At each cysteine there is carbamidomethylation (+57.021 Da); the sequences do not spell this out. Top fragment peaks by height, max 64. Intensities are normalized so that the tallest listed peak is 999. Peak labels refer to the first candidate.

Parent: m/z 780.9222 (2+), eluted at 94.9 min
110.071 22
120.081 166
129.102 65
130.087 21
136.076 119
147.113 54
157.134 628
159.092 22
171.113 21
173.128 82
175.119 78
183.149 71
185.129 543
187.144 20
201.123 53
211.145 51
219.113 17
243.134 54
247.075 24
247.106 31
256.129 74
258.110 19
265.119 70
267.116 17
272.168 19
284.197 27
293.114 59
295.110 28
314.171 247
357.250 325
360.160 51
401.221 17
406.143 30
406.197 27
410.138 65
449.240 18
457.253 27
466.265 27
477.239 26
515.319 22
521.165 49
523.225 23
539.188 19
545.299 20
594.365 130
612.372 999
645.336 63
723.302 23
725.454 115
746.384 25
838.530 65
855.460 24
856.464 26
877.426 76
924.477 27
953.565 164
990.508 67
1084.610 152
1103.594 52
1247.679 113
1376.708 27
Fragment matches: {"y6": 612.372, "a2": 157.134, "b2": 185.129, "y3": 357.250, "b3": 314.171, "y9": 953.565, "y10": 1084.610, "y6-H2O": 594.365, "immonium Y": 136.076, "y7": 725.454, "y11": 1247.679, "PGT internal": 256.129, "IP-CO internal": 183.149, "EY-CO internal": 265.119, "YMD internal": 410.138, "y1-H2O": 129.102, "EY internal": 293.114, "y1": 147.113, "LE internal": 243.134, "MDL internal": 360.160, "IP internal": 211.145, "YM internal": 295.110, "LEY internal": 406.197, "y12": 1376.708, "PGTPL internal": 466.265, "b4": 477.239, "MD internal": 247.075, "YMDL internal": 523.225, "b6": 723.302, "y5": 515.319, "y1-NH3": 130.087, "a4": 449.240, "YM-CO internal": 267.116}
Ranking:
  ALEYMDLIPGTPLK [0.99]
Mods: none | Formula: C72H117N15O21S | Precursor mass error: +1.9 ppm | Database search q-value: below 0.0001 | Observed mass: 1559.830 Da | Order not shown by the fragments: A1-L2, G10-T11, P12-L13

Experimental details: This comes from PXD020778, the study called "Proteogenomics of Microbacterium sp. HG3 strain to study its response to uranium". This sample is of Microbacterium sp. origin. The proteins were cleaved with trypsin. The measurements were made on Q Exactive HF.